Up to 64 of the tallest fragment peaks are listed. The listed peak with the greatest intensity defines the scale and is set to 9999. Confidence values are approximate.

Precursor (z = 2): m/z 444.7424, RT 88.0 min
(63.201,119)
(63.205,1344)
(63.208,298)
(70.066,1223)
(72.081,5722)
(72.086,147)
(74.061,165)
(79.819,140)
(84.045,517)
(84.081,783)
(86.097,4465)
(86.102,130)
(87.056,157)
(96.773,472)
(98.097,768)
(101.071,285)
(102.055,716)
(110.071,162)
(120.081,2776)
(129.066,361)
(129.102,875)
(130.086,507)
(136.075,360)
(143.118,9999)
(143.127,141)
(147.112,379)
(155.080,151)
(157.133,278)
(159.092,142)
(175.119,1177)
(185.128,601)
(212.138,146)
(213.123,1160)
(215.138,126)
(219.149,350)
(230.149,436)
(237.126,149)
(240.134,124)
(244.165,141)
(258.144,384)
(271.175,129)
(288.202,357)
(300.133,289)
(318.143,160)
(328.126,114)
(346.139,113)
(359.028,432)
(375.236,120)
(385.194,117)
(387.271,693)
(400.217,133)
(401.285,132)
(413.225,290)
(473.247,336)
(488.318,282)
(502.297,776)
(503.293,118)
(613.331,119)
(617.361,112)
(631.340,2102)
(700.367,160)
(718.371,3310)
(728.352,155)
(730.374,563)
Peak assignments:
ion	m/z
imm(V)	72.081
imm(E-18)	84.045
imm(L/I)	86.097
imm(E)	102.055
a2	143.118
y1	175.119
a3	230.149
b3-18	240.134
b3	258.144
y2-17	271.175
y2	288.202
y3	387.271
y4	502.297
y5-18	613.331
y5	631.340
y6-18	700.367
y6	718.371
What it could be:
#1 GLSEDVIR: weak
#2 [Carbamidomethyl]-LSEDVIR: weak
More than one sequence is compatible with the scan.

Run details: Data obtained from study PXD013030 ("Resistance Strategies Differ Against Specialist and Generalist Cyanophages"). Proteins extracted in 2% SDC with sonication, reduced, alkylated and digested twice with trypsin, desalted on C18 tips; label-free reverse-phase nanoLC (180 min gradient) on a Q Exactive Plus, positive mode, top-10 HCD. Recorded for this sample: organism: Synechococcus; treatment: cyanophage infection. Proteolytic enzyme: trypsin. The experiment used HCD for fragmentation.